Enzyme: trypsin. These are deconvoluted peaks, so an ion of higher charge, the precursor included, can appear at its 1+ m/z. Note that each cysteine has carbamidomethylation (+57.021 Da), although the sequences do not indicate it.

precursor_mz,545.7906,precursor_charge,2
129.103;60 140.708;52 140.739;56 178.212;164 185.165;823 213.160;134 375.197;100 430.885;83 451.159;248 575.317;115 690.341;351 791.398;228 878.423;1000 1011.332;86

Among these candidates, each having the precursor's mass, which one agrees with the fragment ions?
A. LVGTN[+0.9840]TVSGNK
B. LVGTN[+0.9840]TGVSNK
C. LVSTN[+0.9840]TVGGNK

C.

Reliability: 0.98
Peaks accounted for:
129.103 → y1-18
185.165 → a2
213.160 → b2
375.197 → y4
575.317 → y6
690.341 → y7
791.398 → y8
878.423 → y9